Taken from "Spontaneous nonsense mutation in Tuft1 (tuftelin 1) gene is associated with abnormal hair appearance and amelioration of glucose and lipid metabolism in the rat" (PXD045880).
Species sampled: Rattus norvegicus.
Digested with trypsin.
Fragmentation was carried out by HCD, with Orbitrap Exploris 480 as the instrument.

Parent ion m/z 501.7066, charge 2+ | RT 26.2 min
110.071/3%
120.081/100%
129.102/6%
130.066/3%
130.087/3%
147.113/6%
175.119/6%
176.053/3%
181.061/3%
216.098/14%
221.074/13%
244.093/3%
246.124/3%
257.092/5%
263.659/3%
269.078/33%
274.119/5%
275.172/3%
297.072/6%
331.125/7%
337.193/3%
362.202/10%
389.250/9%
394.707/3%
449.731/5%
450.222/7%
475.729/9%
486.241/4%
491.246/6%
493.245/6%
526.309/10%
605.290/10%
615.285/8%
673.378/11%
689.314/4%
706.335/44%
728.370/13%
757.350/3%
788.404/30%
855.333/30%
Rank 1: FC[+45.9877]TNESQK 99%
Elemental formula: C40H63N11O15S2; Calculated mass: 1001.3947 Da; Precursor error: +4.0 ppm; Explained intensity: 59%; Bond coverage: 7 of 7
What each peak is: 147.113 = y(1); 275.172 = y(2); 362.202 = y(3); 491.246 = y(4); 246.124 = y(4)^2; 605.290 = y(5); 706.335 = y(6); 855.333 = y(7); 297.072 = b(2); 129.102 = y(1)-18; 130.087 = y(1)-17; 689.314 = y(6)-17; 269.078 = a(2); 244.093 = internal NE; 120.081 = F immonium
Likely co-fragmented peptide: SQDFHTLR (2+, m/z 502.25): 175.119 = y(1); 216.098 = b(2); 331.125 = b(3); 389.250 = y(3); 526.309 = y(4); 673.378 = y(5); 788.404 = y(6)